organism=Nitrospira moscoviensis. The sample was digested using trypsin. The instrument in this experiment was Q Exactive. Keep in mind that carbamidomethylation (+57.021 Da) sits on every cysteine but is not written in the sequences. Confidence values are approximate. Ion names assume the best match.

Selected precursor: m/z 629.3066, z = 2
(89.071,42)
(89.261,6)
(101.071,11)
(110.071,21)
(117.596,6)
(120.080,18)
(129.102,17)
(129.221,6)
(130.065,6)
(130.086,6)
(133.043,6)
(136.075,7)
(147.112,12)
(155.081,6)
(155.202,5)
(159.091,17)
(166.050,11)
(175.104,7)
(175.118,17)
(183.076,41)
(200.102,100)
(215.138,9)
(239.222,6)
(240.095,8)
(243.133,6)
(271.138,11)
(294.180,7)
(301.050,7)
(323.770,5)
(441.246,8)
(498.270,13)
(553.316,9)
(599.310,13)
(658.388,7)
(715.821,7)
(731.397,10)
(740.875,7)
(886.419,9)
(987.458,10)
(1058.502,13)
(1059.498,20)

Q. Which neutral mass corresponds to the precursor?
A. That works out to 1256.599 Da: (m/z − 1.00728) × 2.

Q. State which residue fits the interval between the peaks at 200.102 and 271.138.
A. The spacing comes out at 71.036. That corresponds to alanine (A), residue mass 71.037.

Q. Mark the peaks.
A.
101.071	imm Q
120.080	imm F
129.102	y1-H2O+
130.086	y1-NH3+
147.112	y1+
183.076	b2-NH3+
200.102	b2+
271.138	b3+
294.180	y2+
441.246	y3+
498.270	y4+
599.310	y5+
886.419	y8+
987.458	y9+
1058.502	y10+

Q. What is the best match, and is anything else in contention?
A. AQATGETTGFFK (99%)

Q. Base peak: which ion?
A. The peak at m/z 200.102 is b2+: the first 2 residues (AQ), charge 1+.